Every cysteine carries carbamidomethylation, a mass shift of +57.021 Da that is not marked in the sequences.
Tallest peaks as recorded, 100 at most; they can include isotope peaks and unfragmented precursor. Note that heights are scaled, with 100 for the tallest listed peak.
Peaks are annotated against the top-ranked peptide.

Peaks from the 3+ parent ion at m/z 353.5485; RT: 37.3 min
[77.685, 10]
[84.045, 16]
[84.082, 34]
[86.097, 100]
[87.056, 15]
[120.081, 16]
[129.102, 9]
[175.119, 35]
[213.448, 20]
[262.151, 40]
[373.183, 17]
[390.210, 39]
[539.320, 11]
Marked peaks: y1 +R = 175.119; y2 +S = 262.151; y3 +Q = 390.210; y3-NH3 = 373.183; b5-NH3 = 539.320; Imm-Q-NH3 = 84.045; Imm-K-NH3 = 84.082; Imm-L/I = 86.097; Imm-N = 87.056
Best candidate: KVTINLQSR [90%]
Chemical formula: C45H83N15O14
Calculated mass: 1057.6244 Da
Bond coverage: 3 of 8
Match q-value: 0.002
Measured neutral mass: 1057.624 Da
Residues whose order the peaks leave open: K1-L6

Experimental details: Origin (species): Microbacterium sp. The sample: strain: Viu2A. The digest was prepared with trypsin. Acquisition was done on Q Exactive HF.